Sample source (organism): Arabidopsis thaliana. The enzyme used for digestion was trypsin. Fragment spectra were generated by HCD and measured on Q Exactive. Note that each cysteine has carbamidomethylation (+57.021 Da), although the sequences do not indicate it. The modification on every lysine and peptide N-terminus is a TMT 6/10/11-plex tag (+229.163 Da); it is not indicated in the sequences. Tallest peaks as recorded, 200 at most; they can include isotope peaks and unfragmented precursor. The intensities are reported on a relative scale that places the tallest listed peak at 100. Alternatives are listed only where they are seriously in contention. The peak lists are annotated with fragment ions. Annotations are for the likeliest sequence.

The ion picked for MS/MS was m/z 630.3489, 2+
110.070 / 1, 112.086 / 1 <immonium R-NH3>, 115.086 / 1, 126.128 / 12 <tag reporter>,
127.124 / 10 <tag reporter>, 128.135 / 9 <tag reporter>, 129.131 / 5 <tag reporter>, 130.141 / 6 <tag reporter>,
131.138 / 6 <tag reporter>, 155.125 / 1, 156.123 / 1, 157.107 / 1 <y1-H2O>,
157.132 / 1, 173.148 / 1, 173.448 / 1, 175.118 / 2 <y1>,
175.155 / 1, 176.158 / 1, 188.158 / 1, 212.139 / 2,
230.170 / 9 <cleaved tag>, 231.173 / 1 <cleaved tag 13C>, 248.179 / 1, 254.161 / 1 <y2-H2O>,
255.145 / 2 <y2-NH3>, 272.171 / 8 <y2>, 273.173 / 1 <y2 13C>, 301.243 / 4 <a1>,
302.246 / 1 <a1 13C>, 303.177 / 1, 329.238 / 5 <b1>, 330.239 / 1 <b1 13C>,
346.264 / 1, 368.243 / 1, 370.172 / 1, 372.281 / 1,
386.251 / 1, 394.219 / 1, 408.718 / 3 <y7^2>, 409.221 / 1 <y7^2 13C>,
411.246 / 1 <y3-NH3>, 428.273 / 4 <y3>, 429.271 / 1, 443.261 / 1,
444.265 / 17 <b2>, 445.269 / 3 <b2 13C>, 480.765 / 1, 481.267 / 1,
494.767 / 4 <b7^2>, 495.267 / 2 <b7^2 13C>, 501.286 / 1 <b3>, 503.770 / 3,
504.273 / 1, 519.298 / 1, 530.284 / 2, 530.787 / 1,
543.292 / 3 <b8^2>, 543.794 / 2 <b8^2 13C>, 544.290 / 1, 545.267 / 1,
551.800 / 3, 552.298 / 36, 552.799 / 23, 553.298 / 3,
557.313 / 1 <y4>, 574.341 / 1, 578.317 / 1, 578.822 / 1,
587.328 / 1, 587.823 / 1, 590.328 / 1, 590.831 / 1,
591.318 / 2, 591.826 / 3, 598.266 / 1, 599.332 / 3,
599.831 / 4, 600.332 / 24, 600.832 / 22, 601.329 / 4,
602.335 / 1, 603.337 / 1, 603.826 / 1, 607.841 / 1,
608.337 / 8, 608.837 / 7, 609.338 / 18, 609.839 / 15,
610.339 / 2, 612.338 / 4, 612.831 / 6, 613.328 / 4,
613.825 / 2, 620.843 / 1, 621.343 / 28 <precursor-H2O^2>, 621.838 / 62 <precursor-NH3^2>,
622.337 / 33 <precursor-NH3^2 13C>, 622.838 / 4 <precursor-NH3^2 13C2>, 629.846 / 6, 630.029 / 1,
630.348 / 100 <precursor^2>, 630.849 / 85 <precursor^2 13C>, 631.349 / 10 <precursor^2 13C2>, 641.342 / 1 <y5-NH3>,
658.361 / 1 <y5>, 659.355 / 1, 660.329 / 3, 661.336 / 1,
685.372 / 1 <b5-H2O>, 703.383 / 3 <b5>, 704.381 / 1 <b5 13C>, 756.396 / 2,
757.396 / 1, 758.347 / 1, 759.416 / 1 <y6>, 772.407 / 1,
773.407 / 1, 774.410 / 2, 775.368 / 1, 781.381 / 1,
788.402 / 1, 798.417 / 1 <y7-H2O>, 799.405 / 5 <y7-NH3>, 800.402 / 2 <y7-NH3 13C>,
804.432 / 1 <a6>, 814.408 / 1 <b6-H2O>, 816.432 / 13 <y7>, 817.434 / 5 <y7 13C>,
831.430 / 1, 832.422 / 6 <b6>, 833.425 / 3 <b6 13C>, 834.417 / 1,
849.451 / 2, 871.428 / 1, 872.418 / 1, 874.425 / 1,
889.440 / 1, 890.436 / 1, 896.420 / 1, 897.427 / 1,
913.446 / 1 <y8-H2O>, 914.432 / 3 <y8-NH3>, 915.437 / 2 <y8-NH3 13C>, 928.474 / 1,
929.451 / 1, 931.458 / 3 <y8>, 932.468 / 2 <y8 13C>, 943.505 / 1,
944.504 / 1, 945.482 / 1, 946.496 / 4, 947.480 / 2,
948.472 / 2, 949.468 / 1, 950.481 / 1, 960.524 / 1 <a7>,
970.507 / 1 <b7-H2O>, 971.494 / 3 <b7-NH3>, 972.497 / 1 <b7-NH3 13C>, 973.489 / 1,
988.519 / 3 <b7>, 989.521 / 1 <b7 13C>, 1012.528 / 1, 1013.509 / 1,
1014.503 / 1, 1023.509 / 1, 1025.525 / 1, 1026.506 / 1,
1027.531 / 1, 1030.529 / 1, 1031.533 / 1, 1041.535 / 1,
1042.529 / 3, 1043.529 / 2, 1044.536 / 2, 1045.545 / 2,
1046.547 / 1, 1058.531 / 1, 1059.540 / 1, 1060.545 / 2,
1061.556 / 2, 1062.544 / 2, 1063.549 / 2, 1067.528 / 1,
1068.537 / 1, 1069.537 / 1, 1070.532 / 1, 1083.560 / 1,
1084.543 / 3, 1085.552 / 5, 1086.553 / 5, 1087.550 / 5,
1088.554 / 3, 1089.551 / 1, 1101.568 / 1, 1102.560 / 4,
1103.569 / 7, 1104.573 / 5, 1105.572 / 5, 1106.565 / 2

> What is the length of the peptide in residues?
Number of residues: 9.

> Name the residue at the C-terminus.
R, that is, arginine.

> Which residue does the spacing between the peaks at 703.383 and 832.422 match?
The interval measures 129.039 and matches glutamate (E), residue mass 129.043.

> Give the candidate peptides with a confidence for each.
#1 VN[Deamidated]GTTERPR - 99%

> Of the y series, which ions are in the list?
y1, y2, y3, y4, y5, y6, y7 and y8.

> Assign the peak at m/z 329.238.
That peak, m/z 329.238, is b1: the first residue (V), charge 1+.

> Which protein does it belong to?
Large ribosomal subunit protein uL18c (RPL18, Q9SX68), residues 68 to 76 (not unique: other genes encoding it, 1).